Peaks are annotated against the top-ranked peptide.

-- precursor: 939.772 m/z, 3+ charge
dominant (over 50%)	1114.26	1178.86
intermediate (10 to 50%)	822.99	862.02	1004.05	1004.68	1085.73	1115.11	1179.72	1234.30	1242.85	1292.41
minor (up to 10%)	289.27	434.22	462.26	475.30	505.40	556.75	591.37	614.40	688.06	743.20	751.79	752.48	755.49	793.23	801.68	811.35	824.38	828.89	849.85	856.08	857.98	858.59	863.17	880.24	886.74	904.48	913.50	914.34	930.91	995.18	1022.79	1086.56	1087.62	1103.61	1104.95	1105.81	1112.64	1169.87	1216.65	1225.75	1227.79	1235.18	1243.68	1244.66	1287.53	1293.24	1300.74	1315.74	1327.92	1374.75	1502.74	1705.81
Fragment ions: {"y4": 434.22, "y5": 505.40, "y7": 755.49, "y11": 1112.64, "y11++": 556.75, "y13": 1374.75, "y13++": 688.06, "y14": 1502.74, "y14++": 751.79, "y15++": 801.68, "y16++": 857.98, "y18++": 1004.05, "y19++": 1085.73, "y20++": 1114.26, "y21++": 1178.86, "y22++": 1242.85, "y22+++": 828.89, "y23++": 1292.41, "y23+++": 862.02, "b4": 462.26, "b5": 591.37, "b7": 811.35, "b10": 1216.65, "b11": 1315.74, "b14": 1705.81, "y18-H2O++": 995.18, "y20-H2O++": 1104.95, "y22-H2O+++": 822.99, "a11": 1287.53, "y21-H2O++ or y21-NH3++": 1169.87}
Proposed peptide: YAVQEGYEYLVQFDGDGQHLASEAK
Confidence: very strong
Mods: none; Molecular formula: C126H181N31O43; Intensity explained: 70%; Backbone bonds with an ion: 14 of 24; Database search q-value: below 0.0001; Species: Eubacterium limosum; Precursor neutral mass: 2816.294 Da; Residues the ladder does not order: Y1-A2, E8-Y9, F13-D14, G15-Q18, H19-L20, S22-K25

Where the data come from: Species: Eubacterium limosum. The sample: strain: ATCC 8486; material: cells; medium: defined medium with 50 mM proline betaine; treatment: growth substrate proline betaine. Proteolysis was carried out with trypsin. The data come from Orbitrap Fusion. Fragment masses are of low resolution, good to about 0.5 m/z.